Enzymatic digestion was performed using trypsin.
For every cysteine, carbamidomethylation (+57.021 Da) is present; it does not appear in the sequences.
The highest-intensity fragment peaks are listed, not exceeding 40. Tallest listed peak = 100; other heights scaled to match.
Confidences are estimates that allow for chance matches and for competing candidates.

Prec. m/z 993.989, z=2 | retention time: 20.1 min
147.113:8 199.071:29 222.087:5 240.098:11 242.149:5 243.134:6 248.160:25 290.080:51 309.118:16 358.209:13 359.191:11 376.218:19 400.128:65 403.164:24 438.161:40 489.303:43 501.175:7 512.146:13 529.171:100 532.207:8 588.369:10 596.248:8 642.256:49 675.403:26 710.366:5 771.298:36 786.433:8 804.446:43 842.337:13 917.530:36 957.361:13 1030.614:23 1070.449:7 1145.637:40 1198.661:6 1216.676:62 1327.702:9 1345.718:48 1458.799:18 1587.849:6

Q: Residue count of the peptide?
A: The peptide is 17 residues long.

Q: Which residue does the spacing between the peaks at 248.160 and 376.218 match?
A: The gap comes to 128.058. The residue that fits is glutamine (Q), residue mass 128.059.

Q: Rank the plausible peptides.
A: [-17.0265]-QQCELEADLIESVLQTK - 0.99

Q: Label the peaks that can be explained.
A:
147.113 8 y_1
199.071 29 none
222.087 5 b_2-H2O
240.098 11 b_2
242.149 5 int. LQ
243.134 6 int. EL
248.160 25 y_2
290.080 51 int. CE
309.118 16 none
358.209 13 y_3-H2O
359.191 11 y_3-NH3
376.218 19 y_3
400.128 65 b_3
403.164 24 int. CEL
438.161 40 none
489.303 43 y_4
501.175 7 a_4
512.146 13 b_4-NH3
529.171 100 b_4
532.207 8 int. CELE
588.369 10 y_5
596.248 8 none
642.256 49 b_5
675.403 26 y_6
710.366 5 none
771.298 36 b_6
786.433 8 y_7-H2O
804.446 43 y_7
842.337 13 b_7
917.530 36 y_8
957.361 13 b_8
1030.614 23 y_9
1070.449 7 b_9
1145.637 40 y_10
1198.661 6 y_11-H2O
1216.676 62 y_11
1327.702 9 y_12-H2O
1345.718 48 y_12
1458.799 18 y_13
1587.849 6 y_14

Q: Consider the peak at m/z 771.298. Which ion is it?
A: m/z 771.298 represents b_6, namely the first 6 residues (QQCELE), charge 1+.

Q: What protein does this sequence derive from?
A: Phosphate acetyltransferase (F7209_07645, A0ABD6HY55, Helicobacter pylori), residues 172 to 188 (other genes whose proteins hold it: 4).

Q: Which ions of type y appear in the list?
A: y1, y2, y3, y4, y5, y6, y7, y8, y9, y10, y11, y12, y13 and y14.

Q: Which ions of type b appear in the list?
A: b2, b3, b4, b5, b6, b7, b8 and b9.